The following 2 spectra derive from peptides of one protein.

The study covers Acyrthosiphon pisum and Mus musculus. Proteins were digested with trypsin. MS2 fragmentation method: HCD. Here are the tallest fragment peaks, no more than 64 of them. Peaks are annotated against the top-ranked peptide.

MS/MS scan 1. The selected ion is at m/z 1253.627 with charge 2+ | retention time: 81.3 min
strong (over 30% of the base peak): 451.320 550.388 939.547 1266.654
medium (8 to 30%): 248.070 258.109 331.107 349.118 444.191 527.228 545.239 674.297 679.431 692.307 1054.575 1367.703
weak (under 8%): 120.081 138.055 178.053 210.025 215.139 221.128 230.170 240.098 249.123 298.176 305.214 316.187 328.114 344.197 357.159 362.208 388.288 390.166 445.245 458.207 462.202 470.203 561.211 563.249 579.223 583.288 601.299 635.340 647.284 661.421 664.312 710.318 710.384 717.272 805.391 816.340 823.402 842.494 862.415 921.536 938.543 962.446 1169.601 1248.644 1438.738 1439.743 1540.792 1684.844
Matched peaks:
451.32	y1+ +K[TMTpro]
550.39	y2+ +V
679.43	y3+ +E
842.49	y4+ +Y
939.55	y5+ +P
1054.58	y6+ +D
1169.60	y7+ +D
1266.65	y8+ +P
1367.70	y9+ +T
1438.74	y10+ +A
248.07	b2+ +SC[Carbamidomethyl]
349.12	b3+ +T
462.20	b4+ +L
563.25	b5+ +T
710.32	b6+ +F
823.40	b7+ +L
661.42	y3-H2O+
921.54	y5-H2O+
1248.64	y8-H2O+
331.11	b3-H2O+
444.19	b4-H2O+
545.24	b5-H2O+
692.31	b6-H2O+
805.39	b7-H2O+
862.42	b8-H2O+
215.14	internal TL
221.13	internal TF-CO
249.12	internal TF
298.18	internal TLT-H2O
316.19	internal TLT
328.11	internal PDD
344.20	internal LTF-H2O
362.21	internal LTF
390.17	internal PYE
717.27	internal PDDPYE
120.08	imm(F)
305.21	whole tag
1439.74	y10+ isotope
Best candidate: SC[Carbamidomethyl]TLTFLGSTATPDDPYEVK[TMTpro] (firm)

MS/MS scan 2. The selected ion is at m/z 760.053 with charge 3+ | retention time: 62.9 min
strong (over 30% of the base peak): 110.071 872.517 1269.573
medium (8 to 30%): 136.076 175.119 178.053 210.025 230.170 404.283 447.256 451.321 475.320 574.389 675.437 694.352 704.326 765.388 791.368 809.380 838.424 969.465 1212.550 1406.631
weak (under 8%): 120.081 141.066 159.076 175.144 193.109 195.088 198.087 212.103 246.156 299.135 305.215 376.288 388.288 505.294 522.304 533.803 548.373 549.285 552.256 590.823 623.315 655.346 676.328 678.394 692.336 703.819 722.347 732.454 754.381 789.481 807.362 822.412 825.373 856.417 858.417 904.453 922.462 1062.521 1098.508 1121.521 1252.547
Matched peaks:
175.12	y1+ +R
246.16	y2+ +A
522.30	y4+ +YL
678.39	y6+ +GV
838.42	y7+ +C[Carbamidomethyl]
969.47	y8+ +M
1098.51	y9+ +E
1212.55	y10+ +N
1269.57	y11+ +G
1406.63	y12+ +H
703.82	y12++
404.28	b1+ +[TMTpro]-V
475.32	b2+ +A
574.39	b3+ +V
675.44	b4+ +T
732.45	b5+ +G
789.48	b6+ +G
872.52	b7+ +T[Dehydrated]
505.29	b8++ +H
533.80	b9++ +G
590.82	b10++ +N
655.35	b11++ +E
1252.55	y11-NH3+
376.29	a1+
754.38	parent-NH3+++
141.07	internal GT[Dehydrated]
159.08	internal TG
195.09	internal HG
198.09	internal GGT[Dehydrated]
299.14	internal TGGT[Dehydrated]
110.07	imm(H)
136.08	imm(Y)
305.22	whole tag
704.33	y12++ isotope
Best candidate: [TMTpro]-VAVTGGT[Dehydrated]HGNEMC[Carbamidomethyl]GVYLAR (good)

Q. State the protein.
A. N-acyl-aromatic-L-amino acid amidohydrolase (carboxylate-forming) (Acy3, Q91XE4, Mus musculus).

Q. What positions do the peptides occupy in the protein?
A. VAVTGGTHGNEMCGVYLAR (14-32), SCTLTFLGSTATPDDPYEVK (72-91).

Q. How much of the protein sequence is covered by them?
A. The coverage comes to 39 of 318 residues, or 12%.